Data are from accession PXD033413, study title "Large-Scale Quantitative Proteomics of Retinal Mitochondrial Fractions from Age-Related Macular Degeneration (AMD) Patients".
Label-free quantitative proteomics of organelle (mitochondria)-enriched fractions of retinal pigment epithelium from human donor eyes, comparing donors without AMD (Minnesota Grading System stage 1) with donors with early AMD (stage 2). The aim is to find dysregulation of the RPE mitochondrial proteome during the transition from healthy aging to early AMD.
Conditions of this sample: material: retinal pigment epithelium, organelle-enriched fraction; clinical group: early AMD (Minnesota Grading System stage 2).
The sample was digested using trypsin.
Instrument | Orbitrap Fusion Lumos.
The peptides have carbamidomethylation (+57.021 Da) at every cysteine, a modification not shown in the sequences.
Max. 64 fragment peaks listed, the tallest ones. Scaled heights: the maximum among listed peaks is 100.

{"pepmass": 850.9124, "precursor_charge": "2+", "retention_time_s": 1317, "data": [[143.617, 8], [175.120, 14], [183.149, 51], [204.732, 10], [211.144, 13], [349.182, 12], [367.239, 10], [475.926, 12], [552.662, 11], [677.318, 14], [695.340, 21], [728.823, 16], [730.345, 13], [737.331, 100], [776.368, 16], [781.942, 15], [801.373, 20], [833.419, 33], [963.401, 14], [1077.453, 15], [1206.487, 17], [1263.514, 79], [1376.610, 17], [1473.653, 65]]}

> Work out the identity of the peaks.
175.120 y1+, 211.144 b2-NH3+, 349.182 y3+, 728.823 y13-NH3++, 737.331 y13++, 801.373 y14++, 963.401 y8+, 1077.453 y9+, 1206.487 y10+, 1263.514 y11+, 1376.610 y12+, 1473.653 y13+

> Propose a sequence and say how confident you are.
VKPIGENNENEQSSR
How sure: 99%

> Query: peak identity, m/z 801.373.
At m/z 801.373: y14++, corresponding to the last 14 residues (KPIGENNENEQSSR), charge 2+.